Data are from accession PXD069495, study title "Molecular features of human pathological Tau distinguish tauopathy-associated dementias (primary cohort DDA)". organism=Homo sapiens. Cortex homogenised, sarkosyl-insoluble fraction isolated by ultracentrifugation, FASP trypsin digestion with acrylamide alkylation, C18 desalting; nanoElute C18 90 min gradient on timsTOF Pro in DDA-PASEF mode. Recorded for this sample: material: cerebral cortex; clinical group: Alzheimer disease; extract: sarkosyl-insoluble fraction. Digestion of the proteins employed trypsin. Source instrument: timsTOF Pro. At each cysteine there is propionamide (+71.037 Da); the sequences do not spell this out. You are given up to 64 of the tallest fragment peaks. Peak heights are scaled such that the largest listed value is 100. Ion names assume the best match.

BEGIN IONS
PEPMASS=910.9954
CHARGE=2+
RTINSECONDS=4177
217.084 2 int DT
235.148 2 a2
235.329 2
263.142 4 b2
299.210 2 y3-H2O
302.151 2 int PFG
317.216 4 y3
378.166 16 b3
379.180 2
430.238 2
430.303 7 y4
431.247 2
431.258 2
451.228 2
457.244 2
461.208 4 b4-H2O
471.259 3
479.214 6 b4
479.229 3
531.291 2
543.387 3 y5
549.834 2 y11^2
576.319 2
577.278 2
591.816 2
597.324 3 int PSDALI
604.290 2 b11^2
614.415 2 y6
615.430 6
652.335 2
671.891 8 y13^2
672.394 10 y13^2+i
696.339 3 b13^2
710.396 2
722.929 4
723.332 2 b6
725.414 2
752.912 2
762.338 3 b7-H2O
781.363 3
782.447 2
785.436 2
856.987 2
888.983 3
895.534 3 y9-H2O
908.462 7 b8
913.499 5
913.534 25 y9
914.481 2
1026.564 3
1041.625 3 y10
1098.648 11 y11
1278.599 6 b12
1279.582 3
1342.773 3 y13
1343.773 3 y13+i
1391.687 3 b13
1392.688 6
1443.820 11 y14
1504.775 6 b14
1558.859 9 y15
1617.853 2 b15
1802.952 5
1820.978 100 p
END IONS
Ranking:
- YVDTPFGKPSDALILGK 0.99
Chemical formula: C85H133N19O25
Error: +2.3 ppm
Intensity explained: 77%
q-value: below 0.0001
Source protein: S-methyl-5'-thioadenosine phosphorylase (MTAP, Q13126)